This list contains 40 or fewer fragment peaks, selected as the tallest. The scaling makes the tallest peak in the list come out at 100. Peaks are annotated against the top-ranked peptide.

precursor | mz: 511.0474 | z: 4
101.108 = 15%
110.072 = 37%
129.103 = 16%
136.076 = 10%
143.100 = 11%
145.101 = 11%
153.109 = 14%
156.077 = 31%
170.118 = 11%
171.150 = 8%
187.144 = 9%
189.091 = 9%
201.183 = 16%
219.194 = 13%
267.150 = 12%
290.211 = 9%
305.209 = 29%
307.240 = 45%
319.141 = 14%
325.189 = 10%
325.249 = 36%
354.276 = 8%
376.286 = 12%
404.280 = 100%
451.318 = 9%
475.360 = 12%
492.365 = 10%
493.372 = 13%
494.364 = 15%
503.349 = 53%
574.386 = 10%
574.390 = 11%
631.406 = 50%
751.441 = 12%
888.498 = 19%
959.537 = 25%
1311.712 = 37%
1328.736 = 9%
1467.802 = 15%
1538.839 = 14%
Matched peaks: y1 = 156.077, y2 = 319.141, y3 = 751.441, y4 = 888.498, y5 = 959.537, y9 = 1311.712, y11 = 1467.802, y12 = 1538.839, b1 = 404.280, b2 = 503.349, b3 = 574.386, b4 = 631.406, a1 = 376.286, a2 = 475.360, imm(H) = 110.072, imm(Y) = 136.076
Peptide call: [iTRAQ8plex]-VVAGVAN[Ammonia-loss]ALAHK[iTRAQ8plex]YH
Confidence: moderate
Precursor neutral mass: 2040.160 Da

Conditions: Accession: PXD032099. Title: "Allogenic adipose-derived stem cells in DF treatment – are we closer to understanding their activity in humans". The specimen is from Homo sapiens. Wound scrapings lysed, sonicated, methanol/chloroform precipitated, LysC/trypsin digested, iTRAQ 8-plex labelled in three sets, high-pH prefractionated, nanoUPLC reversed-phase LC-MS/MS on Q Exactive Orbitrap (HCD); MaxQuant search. Experimental condition: material: wound scraping; clinical group: neuropathic diabetic foot ulcer. The proteins were cleaved with trypsin. What were the spectra measured on? Q Exactive. Peaks come from MaxQuant's processed lists, in which most multiply charged fragments are given as 1+.